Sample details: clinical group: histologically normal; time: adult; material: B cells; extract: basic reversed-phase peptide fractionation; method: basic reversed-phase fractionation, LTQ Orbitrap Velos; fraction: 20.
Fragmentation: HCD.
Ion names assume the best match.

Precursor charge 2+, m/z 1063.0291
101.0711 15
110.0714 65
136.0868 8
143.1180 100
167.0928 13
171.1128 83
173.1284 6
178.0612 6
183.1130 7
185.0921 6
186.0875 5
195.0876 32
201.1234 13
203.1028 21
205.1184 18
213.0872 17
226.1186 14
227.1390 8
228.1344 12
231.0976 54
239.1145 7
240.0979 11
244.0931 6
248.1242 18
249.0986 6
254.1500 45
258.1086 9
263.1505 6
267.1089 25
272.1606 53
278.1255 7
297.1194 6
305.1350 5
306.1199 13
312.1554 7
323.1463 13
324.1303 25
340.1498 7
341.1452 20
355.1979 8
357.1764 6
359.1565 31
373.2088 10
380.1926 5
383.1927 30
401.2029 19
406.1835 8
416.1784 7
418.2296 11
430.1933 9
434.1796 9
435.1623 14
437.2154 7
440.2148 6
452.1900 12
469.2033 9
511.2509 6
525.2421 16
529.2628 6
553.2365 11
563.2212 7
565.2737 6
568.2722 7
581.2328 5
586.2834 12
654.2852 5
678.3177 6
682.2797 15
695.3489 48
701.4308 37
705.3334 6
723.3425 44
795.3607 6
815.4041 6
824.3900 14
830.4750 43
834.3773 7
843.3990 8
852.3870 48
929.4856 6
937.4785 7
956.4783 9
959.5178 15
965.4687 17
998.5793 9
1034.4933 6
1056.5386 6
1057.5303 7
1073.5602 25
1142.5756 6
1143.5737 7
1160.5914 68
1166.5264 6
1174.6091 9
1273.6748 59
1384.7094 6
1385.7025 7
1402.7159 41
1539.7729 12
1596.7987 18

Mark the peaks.
imm Q (101.0711); imm H (110.0714); a2 (143.1180); internal GH-CO (167.0928); b2 (171.1128); internal VT-CO (173.1284); internal VT-H2O (183.1130); internal QG (186.0875); internal GH (195.0876); internal VT (201.1234); internal TE-CO (203.1028); y2 (205.1184); internal TE-H2O (213.0872); internal NL (228.1344); internal TE (231.0976); internal HE-CO (239.1145); internal EQ-H2O (240.0979); internal NE (244.0931); internal HE-H2O (249.0986); b3-H2O (254.1500); internal EQ (258.1086); internal HE (267.1089); b3 (272.1606); internal GHE-H2O (306.1199); internal QGH (323.1463); internal GHE (324.1303); internal TEQ-H2O (341.1452); internal TEQ (359.1565); a4 (373.2088); internal HEL (380.1926); b4-H2O (383.1927); b4 (401.2029); internal TEQG (416.1784); internal GHEL (437.2154); internal EQGH (452.1900); b5-H2O (511.2509); b5 (529.2628); b6-H2O (568.2722); b6 (586.2834); a7 (695.3489); y6 (701.4308); b7-H2O (705.3334); b7 (723.3425); a8 (824.3900); y7 (830.4750); b8-H2O (834.3773); b8 (852.3870); a9 (937.4785); y8 (959.5178); b9 (965.4687); b10-H2O (1034.4933); y9-NH3 (1056.5386); y9 (1073.5602); y10-H2O (1142.5756); y10-NH3 (1143.5737); y10 (1160.5914); y11 (1273.6748); y12-H2O (1384.7094); y12-NH3 (1385.7025); y12 (1402.7159); y13 (1539.7729); y14 (1596.7987)

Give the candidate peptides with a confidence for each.
AVTEQGHELSNEERNLLSV [very strong, 99%]

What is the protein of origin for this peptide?
14-3-3 protein beta/alpha (YWHAB, P31946), residues 30 to 48.

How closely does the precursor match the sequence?
Using the theoretical m/z of 1063.0296, one obtains an error of -0.5 ppm.

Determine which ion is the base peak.
mz=143.1180; ion=a2; description=the first 2 residues (AV), charge 1+, minus CO